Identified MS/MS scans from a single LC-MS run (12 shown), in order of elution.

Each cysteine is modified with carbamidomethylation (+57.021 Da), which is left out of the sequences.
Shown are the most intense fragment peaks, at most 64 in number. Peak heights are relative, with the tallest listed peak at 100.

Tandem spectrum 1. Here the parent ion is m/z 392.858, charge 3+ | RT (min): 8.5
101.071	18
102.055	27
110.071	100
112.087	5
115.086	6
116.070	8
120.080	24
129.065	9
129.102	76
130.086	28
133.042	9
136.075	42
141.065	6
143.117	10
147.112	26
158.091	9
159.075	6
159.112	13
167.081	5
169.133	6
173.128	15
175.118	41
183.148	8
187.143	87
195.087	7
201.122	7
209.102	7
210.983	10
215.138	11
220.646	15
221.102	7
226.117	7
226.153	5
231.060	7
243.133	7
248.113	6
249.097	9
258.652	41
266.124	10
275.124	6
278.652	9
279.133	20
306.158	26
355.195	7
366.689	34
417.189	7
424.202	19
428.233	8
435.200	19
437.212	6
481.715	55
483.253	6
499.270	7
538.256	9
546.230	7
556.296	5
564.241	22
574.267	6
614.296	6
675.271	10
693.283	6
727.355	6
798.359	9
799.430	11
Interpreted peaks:
| m/z | ion |
|---|---|
| 112.087 | Imm-R-17 |
| 158.091 | y1-17 |
| 175.118 | y1 |
| 187.143 | a2 |
| 215.138 | b2 |
| 258.652 | y5^2 |
| 366.689 | y7^2 |
| 424.202 | y8^2 |
| 428.233 | y4-17 |
| 481.715 | y9^2 |
| 499.270 | y5-17 |
| 538.256 | y10^2 |
| 614.296 | y6-17 |
Candidate sequences:
1. TLDDTDAGGRR (0.99)
Modified residues: none | Molecular formula: C45H77N17O20 | Explained intensity: 31% | From protein: Rootletin-like isoform X1 (LOC116290534, A0A6P8HCS5)

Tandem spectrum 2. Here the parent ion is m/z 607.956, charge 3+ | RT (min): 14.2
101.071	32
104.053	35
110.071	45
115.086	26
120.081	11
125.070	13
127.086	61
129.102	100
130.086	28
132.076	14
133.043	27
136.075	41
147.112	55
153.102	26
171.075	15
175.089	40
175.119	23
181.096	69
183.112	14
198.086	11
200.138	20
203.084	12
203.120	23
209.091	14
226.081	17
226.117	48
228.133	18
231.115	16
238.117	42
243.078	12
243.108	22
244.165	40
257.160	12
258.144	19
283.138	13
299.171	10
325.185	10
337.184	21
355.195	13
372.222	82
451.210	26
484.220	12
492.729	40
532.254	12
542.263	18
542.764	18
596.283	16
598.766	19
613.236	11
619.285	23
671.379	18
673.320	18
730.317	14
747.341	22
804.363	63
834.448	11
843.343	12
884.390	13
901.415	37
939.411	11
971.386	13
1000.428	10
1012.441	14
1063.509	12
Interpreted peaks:
| m/z | ion |
|---|---|
| 101.071 | Imm-Q |
| 104.053 | Imm-M |
| 129.102 | y1-18 |
| 130.086 | y1-17 |
| 136.075 | Imm-Y |
| 147.112 | y1 |
| 175.089 | a2 |
| 203.084 | b2 |
| 244.165 | y2 |
| 299.171 | y5-17^2 |
| 532.254 | y9^2 |
| 596.283 | y10^2 |
| 671.379 | y6 |
| 834.448 | y7 |
| 971.386 | b9-17 |
| 1063.509 | y9 |
Candidate sequences:
1. AMNQSVQNDYGQNKPK (0.90)
Modified residues: none | Molecular formula: C75H120N24O27S | Explained intensity: 29% | From protein: Tetraspanin (LOC116305692, A0A6P8IWL4)

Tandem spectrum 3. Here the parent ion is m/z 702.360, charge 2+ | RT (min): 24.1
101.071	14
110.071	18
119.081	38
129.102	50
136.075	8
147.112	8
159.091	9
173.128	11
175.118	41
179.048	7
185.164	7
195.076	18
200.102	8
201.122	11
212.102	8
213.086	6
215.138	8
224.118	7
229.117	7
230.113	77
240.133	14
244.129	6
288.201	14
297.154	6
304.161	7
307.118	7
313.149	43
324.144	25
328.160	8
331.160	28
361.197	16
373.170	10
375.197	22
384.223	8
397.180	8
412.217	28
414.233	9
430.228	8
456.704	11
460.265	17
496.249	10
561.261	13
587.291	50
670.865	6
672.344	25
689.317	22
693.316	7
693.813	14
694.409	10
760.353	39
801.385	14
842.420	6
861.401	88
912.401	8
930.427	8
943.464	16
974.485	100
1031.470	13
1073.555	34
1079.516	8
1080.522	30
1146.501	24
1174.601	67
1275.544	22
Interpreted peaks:
| m/z | ion |
|---|---|
| 101.071 | Imm-Q |
| 173.128 | int TV-28 |
| 175.118 | y1 |
| 200.102 | int AQ |
| 201.122 | int TV |
| 212.102 | b2-18 |
| 213.086 | b2-17 |
| 215.138 | int LT |
| 230.113 | b2 |
| 304.161 | y2 |
| 313.149 | b3-18 |
| 331.160 | b3 |
| 375.197 | y3 |
| 412.217 | b4-18 |
| 414.233 | int LTAQ |
| 430.228 | b4 |
| 561.261 | y5 |
| 689.317 | y6 |
| 760.353 | y7 |
| 861.401 | y8 |
| 974.485 | y9 |
| 1073.555 | y10 |
| 1174.601 | y11 |
Candidate sequences:
1. TQTVLTAQADAER (0.99)
Modified residues: none | Molecular formula: C57H98N18O23 | Explained intensity: 54% | From protein: Flotillin-2a-like (LOC116288931, A0A6P8H8U5)

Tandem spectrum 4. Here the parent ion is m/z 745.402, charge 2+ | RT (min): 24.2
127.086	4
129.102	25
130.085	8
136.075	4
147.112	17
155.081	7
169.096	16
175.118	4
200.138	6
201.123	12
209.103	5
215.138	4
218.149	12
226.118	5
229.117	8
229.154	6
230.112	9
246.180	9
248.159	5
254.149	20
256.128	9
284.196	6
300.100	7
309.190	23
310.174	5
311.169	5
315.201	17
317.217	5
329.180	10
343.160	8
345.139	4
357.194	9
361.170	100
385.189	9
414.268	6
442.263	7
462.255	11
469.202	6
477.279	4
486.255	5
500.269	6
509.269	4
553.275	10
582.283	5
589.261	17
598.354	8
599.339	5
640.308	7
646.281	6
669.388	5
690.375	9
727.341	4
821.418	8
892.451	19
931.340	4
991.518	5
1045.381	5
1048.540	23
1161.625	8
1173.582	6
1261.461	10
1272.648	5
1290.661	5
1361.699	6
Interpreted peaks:
| m/z | ion |
|---|---|
| 129.102 | y1-18 |
| 130.085 | y1-17 |
| 147.112 | y1 |
| 200.138 | b2 |
| 201.123 | y2-17 |
| 218.149 | y2 |
| 230.112 | int GTA |
| 311.169 | b3-18 |
| 317.217 | y3 |
| 329.180 | b3 |
| 414.268 | a4 |
| 442.263 | b4 |
| 598.354 | b6 |
| 669.388 | b7 |
| 690.375 | y8 |
| 821.418 | y9 |
| 892.451 | y10 |
| 991.518 | y11 |
| 1048.540 | y12 |
| 1161.625 | y13 |
| 1173.582 | b13 |
| 1272.648 | b14 |
| 1290.661 | y14 |
| 1361.699 | y15 |
Candidate sequences:
1. KAEIGVAMGSGTAVAK (0.99)
Modified residues: none | Molecular formula: C63H112N18O21S | Explained intensity: 36% | From protein: Calcium-transporting ATPase (LOC116307218, A0A6P8J171)

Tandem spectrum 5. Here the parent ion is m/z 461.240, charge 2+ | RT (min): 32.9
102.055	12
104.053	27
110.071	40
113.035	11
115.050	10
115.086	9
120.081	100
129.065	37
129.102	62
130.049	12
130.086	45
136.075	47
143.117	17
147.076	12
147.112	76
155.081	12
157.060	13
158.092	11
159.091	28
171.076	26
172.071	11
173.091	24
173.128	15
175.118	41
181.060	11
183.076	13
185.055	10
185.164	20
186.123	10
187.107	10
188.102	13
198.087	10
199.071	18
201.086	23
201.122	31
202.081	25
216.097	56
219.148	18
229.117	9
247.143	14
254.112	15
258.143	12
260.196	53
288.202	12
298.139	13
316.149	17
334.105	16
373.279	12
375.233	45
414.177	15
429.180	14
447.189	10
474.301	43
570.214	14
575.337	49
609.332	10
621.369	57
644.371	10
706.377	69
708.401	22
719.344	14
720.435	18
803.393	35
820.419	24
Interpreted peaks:
| m/z | ion |
|---|---|
| 104.053 | Imm-M |
| 129.102 | y1-18 |
| 130.086 | y1-17 |
| 147.112 | y1 |
| 188.102 | a2 |
| 198.087 | b2-18 |
| 199.071 | b2-17 |
| 216.097 | b2 |
| 260.196 | y2 |
| 298.139 | int DSL-18 |
| 316.149 | int DSL |
| 334.105 | int MDS |
| 373.279 | y3 |
| 447.189 | int MDSL |
| 575.337 | y5 |
| 706.377 | y6 |
| 803.393 | y7-17 |
| 820.419 | y7 |
Candidate sequences:
1. TNMDSLLK (0.99)
Modified residues: none | Molecular formula: C38H68N10O14S | Explained intensity: 38% | From protein: Uncharacterized protein LOC116296688 (LOC116296688, A0A6P8HZ90)

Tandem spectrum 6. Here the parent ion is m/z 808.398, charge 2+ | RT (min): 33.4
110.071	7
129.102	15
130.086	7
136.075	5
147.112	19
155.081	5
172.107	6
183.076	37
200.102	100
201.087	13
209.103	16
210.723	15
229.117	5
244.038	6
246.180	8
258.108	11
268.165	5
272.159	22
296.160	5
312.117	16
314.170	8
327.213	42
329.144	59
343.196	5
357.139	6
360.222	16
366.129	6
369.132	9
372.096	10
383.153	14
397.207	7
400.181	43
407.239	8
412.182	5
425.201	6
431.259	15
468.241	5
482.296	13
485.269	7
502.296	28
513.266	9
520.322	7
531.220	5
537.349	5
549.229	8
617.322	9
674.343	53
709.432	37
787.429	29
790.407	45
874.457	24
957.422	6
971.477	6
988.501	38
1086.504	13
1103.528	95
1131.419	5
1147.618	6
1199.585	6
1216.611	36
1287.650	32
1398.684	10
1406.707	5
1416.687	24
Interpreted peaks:
| m/z | ion |
|---|---|
| 129.102 | y1-18 |
| 130.086 | y1-17 |
| 147.112 | y1 |
| 172.107 | a2 |
| 183.076 | b2-17 |
| 200.102 | b2 |
| 201.087 | int EA |
| 229.117 | int ID |
| 246.180 | y2 |
| 258.108 | int QE |
| 296.160 | int EAI-18 |
| 312.117 | b3-17 |
| 314.170 | int EAI |
| 329.144 | b3 |
| 343.196 | y3-17 |
| 360.222 | y3 |
| 383.153 | b4-17 |
| 400.181 | b4 |
| 431.259 | y4 |
| 485.269 | y5-17 |
| 502.296 | y5 |
| 513.266 | b5 |
| 617.322 | y6 |
| 674.343 | y7 |
| 787.429 | y8 |
| 874.457 | y9 |
| 971.477 | y10-17 |
| 988.501 | y10 |
| 1086.504 | y11-17 |
| 1103.528 | y11 |
| 1199.585 | y12-17 |
| 1216.611 | y12 |
| 1287.650 | y13 |
| 1398.684 | y14-18 |
| 1416.687 | y14 |
Candidate sequences:
1. AQEAIDNSIGDAANVK (0.99)
Modified residues: none | Molecular formula: C66H110N20O27 | Explained intensity: 72% | From protein: Outer dynein arm-docking complex subunit 4 (LOC116293695, A0A6P8HWR0)

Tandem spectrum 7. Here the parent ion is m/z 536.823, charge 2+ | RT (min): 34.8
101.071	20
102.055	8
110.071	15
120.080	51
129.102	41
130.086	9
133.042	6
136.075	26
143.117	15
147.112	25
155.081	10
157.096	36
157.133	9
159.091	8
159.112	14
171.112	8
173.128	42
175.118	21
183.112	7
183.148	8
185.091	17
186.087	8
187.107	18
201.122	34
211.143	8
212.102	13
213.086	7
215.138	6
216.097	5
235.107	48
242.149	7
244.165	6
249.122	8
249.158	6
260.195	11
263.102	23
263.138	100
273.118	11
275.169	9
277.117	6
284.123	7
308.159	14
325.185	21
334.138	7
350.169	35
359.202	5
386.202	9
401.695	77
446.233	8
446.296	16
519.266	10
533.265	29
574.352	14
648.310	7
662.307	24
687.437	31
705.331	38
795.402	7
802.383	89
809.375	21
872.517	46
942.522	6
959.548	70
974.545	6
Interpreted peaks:
| m/z | ion |
|---|---|
| 101.071 | Imm-Q |
| 129.102 | y1-18 |
| 130.086 | y1-17 |
| 147.112 | y1 |
| 173.128 | a2 |
| 183.112 | b2-18 |
| 201.122 | b2 |
| 260.195 | y2 |
| 273.118 | int SGQ |
| 386.202 | b4 |
| 446.296 | y4 |
| 574.352 | y5 |
| 687.437 | y6 |
| 872.517 | y8 |
| 942.522 | y9-17 |
| 959.548 | y9 |
Candidate sequences:
1. ISGQLQSVLK (0.99)
Modified residues: none | Molecular formula: C47H85N13O15 | Explained intensity: 30% | From protein: EF-hand calcium-binding domain-containing protein 6-like (LOC116301030, A0A6P8IGU2)

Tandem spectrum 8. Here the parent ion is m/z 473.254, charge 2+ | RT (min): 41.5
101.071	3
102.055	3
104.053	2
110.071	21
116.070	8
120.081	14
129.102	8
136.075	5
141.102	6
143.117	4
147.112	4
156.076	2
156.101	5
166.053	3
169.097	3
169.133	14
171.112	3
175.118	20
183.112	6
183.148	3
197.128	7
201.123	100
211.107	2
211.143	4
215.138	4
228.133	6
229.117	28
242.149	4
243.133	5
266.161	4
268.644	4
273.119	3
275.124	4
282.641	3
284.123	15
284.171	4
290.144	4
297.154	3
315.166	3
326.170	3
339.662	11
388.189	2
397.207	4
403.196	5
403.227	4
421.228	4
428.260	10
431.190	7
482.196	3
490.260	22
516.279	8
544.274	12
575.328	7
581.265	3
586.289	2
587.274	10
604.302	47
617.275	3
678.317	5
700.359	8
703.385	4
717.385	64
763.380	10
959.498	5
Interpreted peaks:
| m/z | ion |
|---|---|
| 175.118 | y1 |
| 201.123 | a2 |
| 211.107 | b2-18 |
| 228.133 | int LN |
| 229.117 | b2 |
| 273.119 | y2-17 |
| 290.144 | y2 |
| 297.154 | int LNS-18 |
| 315.166 | int LNS |
| 403.227 | y3 |
| 490.260 | y4 |
| 586.289 | y5-18 |
| 587.274 | y5-17 |
| 604.302 | y5 |
| 700.359 | y6-17 |
| 717.385 | y6 |
Candidate sequences:
1. DILNSIDR (0.99)
Modified residues: none | Molecular formula: C39H68N12O15 | Explained intensity: 54% | From protein: Annexin (LOC116308481, A0A6P8JAL5)

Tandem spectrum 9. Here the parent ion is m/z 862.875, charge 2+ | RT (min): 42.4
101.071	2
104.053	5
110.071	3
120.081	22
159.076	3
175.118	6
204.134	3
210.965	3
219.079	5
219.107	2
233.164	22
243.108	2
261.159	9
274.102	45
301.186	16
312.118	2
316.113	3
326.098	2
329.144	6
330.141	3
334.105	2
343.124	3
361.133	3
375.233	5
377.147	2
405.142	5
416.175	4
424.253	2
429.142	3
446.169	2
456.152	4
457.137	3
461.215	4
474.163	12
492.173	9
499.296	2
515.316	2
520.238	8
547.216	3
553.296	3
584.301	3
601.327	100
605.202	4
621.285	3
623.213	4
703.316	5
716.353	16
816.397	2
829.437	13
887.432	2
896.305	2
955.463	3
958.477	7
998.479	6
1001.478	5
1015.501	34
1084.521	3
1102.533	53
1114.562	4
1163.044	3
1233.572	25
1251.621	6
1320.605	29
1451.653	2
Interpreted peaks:
| m/z | ion |
|---|---|
| 104.053 | Imm-M |
| 159.076 | b2 |
| 175.118 | y1 |
| 219.079 | int MS |
| 274.102 | b3 |
| 334.105 | int DMS |
| 375.233 | y3 |
| 377.147 | a4 |
| 405.142 | b4 |
| 474.163 | b5-18 |
| 492.173 | b5 |
| 584.301 | y5-17 |
| 601.327 | y5 |
| 605.202 | b6-18 |
| 623.213 | b6 |
| 716.353 | y6 |
| 829.437 | y7 |
| 896.305 | b9 |
| 958.477 | y8 |
| 998.479 | y9-17 |
| 1015.501 | y9 |
| 1084.521 | y10-18 |
| 1102.533 | y10 |
| 1233.572 | y11 |
| 1320.605 | y12 |
| 1451.653 | y13 |
Candidate sequences:
1. TGDMSMSGEIDPETVR (0.99)
Modified residues: none | Molecular formula: C68H113N19O29S2 | Explained intensity: 69% | From protein: Rootletin-like isoform X1 (LOC116290534, A0A6P8HCS5)

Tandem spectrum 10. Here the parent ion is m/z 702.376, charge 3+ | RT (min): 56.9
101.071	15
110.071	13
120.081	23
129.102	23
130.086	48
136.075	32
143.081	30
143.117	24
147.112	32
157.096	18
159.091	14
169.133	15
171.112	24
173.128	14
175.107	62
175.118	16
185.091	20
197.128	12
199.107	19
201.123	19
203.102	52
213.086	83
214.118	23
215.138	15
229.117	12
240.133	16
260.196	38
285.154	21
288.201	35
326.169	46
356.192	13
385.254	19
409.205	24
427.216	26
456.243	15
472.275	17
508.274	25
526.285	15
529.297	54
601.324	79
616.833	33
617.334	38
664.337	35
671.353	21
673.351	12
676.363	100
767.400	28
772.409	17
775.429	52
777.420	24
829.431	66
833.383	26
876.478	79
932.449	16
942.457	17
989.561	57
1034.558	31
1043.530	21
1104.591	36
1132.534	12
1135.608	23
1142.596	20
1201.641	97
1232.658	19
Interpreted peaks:
| m/z | ion |
|---|---|
| 101.071 | Imm-Q |
| 173.128 | a2 |
| 175.118 | y1 |
| 201.123 | b2 |
| 288.201 | y2 |
| 385.254 | y3 |
| 456.243 | y9-17^2 |
| 508.274 | b5-17 |
| 767.400 | b7 |
| 772.409 | y7 |
| 829.431 | y8 |
| 1043.530 | y10 |
| 1142.596 | y11 |
Candidate sequences:
1. ISPVQQNPVVDVGAGMQPLR (0.90)
Modified residues: none | Molecular formula: C91H153N27O28S | Explained intensity: 16% | From protein: Protein DD3-3-like (LOC116291290, A0A6P8HH88)

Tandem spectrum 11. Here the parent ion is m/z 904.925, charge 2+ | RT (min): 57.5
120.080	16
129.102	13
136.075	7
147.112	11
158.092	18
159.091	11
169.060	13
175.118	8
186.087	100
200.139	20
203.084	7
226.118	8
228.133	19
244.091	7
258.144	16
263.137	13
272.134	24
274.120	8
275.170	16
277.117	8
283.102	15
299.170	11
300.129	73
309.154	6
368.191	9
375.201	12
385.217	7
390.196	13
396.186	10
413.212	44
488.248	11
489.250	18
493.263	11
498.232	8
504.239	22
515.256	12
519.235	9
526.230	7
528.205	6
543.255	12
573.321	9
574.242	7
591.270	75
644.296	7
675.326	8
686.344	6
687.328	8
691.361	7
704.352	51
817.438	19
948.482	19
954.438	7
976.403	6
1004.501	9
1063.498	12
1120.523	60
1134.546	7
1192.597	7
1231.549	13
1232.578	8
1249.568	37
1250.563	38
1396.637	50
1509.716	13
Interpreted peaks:
| m/z | ion |
|---|---|
| 120.080 | Imm-F |
| 129.102 | y1-18 |
| 147.112 | y1 |
| 158.092 | a2 |
| 169.060 | b2-17 |
| 186.087 | b2 |
| 200.139 | int NL-28 |
| 228.133 | int NL |
| 244.091 | int DQ |
| 258.144 | y2-17 |
| 272.134 | a3 |
| 275.170 | y2 |
| 277.117 | int FE |
| 283.102 | b3-17 |
| 299.170 | int ANL |
| 300.129 | b3 |
| 375.201 | int NLF |
| 385.217 | a4 |
| 390.196 | y3 |
| 396.186 | b4-17 |
| 413.212 | b4 |
| 504.239 | y4 |
| 543.255 | b5-17 |
| 574.242 | y5-17 |
| 591.270 | y5 |
| 686.344 | y6-18 |
| 687.328 | y6-17 |
| 704.352 | y6 |
| 817.438 | y7 |
| 948.482 | y8 |
| 1063.498 | y9 |
| 1120.523 | y10 |
| 1231.549 | y11-18 |
| 1249.568 | y11 |
| 1250.563 | y11 13C |
| 1396.637 | y12 |
| 1509.716 | y13 |
Candidate sequences:
1. NANLFEGDMILSNDQK (0.99)
Modified residues: none | Molecular formula: C76H121N21O28S | Explained intensity: 80% | From protein: Metalloendopeptidase (LOC116298933, A0A6P8I607)

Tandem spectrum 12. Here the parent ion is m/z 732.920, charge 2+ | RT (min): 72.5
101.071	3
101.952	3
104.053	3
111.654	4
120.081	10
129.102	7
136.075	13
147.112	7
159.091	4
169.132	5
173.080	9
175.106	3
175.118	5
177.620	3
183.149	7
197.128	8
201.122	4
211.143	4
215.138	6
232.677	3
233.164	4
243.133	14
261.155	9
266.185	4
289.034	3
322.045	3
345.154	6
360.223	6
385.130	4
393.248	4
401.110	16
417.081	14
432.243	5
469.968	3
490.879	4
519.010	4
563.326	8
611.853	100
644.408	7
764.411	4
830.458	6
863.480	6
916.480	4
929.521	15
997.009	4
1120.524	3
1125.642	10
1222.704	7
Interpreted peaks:
| m/z | ion |
|---|---|
| 129.102 | y1-18 |
| 147.112 | y1 |
| 169.132 | int PV-28 |
| 183.149 | int LP-28 |
| 197.128 | int PV |
| 211.143 | int LP |
| 215.138 | a2 |
| 243.133 | b2 |
| 261.155 | y3 |
| 360.223 | y4 |
| 393.248 | int PPVV |
| 563.326 | y11^2 |
| 611.853 | y12^2 |
| 764.411 | b7 |
| 830.458 | y8 |
| 929.521 | y9 |
| 1125.642 | y11 |
| 1222.704 | y12 |
Candidate sequences:
1. ELPPVVEELVVGGK (0.99)
Modified residues: none | Molecular formula: C67H113N15O21 | Explained intensity: 58% | From protein: Major vault protein (LOC116290889, A0A6P8HMK9)

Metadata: Species of origin: Actinia fragacea. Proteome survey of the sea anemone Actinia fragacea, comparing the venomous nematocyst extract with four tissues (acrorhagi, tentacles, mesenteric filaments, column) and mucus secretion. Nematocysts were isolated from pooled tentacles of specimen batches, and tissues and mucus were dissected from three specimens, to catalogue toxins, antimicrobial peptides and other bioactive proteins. Sample conditions: extract: SDT buffer protein extract, trypsin digest. The protease here was trypsin. Note that the instrument was Q Exactive HF.